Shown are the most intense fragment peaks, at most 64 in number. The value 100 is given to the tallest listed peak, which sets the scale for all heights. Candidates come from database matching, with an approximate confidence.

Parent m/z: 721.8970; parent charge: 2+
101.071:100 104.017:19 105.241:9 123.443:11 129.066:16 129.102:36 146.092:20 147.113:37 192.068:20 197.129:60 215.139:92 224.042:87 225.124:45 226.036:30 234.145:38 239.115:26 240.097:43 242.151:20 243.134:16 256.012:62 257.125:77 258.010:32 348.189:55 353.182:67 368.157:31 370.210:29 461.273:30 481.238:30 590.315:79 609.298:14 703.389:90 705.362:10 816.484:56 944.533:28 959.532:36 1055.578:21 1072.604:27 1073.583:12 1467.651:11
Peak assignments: 147.113 (y1) | 234.145 (y2) | 348.189 (y3) | 461.273 (y4) | 590.315 (y5) | 816.484 (y7) | 1072.604 (y9) | 243.134 (b2) | 129.102 (y1-H2O) | 1055.578 (y9-NH3) | 225.124 (b2-H2O) | 353.182 (b3-H2O) | 481.238 (b4-H2O) | 609.298 (b5-H2O) | 215.139 (a2) | 242.151 (internal-LQ) | 257.125 (internal-QQ) | 370.210 (internal-LQQ) | 101.071 (imm. Q)
Leading candidate: ELQQQIIELNSK
Confidence: firm, 99%
Error: +1.2 ppm; Bond coverage: 8 of 11; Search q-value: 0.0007; From protein: Putative endonuclease MutS2 (mutSB, P94545); Protein positions: 553-564; Taxon: Bacillus subtilis; Measured neutral mass: 1441.779 Da

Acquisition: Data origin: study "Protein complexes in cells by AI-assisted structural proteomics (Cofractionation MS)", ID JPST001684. Organism: Bacillus subtilis subsp. subtilis str. 168. Recorded for this sample: strain: 168. The peptides result from digestion with trypsin. The instrument used was Q Exactive.